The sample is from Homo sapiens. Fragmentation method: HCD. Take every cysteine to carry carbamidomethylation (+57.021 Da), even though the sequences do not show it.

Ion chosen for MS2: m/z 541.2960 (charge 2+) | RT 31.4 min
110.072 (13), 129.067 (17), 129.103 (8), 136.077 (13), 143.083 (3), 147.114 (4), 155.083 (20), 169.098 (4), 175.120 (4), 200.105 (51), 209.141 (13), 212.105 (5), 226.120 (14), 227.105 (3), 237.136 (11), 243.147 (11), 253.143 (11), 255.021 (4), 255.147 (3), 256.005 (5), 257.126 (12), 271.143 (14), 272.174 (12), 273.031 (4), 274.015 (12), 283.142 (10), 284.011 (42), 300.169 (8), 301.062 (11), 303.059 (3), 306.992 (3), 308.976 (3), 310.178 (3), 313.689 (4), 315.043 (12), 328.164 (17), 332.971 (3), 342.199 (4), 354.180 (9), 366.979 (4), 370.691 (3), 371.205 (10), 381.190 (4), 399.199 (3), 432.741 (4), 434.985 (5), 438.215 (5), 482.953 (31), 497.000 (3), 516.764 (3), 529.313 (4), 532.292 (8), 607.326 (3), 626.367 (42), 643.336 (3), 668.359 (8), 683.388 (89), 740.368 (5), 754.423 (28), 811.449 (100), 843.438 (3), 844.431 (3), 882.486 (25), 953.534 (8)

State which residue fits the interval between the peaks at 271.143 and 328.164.
gap=57.021; residue=glycine (G); residue mass=57.021

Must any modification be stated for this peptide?
No modification to report.

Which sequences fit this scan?
GAAAGAGPGSLPR
Chance of being right: 0.99

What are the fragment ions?
b2 at 129.067 | AA internal at 143.083 | GP internal at 155.083 | y1 at 175.120 | b3 at 200.105 | GPG internal at 212.105 | AGP internal at 226.120 | a4 at 243.147 | y2-NH3 at 255.147 | AGAG internal at 257.126 | b4 at 271.143 | y2 at 272.174 | GAGP internal at 283.142 | a5 at 300.169 | y6^2 at 313.689 | b5 at 328.164 | y7^2 at 342.199 | a6 at 371.205 | b6-H2O at 381.190 | b6 at 399.199 | y10-H2O^2 at 432.741 | b7-H2O at 438.215 | y5 at 529.313 | parent-H2O^2 at 532.292 | y6 at 626.367 | y7 at 683.388 | y8 at 754.423 | y9 at 811.449 | y10 at 882.486

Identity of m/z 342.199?
Ion: y7^2. m/z: 342.199. Corresponds to the last 7 residues (GPGSLPR), charge 2+.

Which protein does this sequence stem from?
Nephrocystin-3 (NPHP3, Q7Z494), residues 50 to 62.

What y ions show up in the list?
y1, y2, y5, y6, y7, y8, y9 and y10.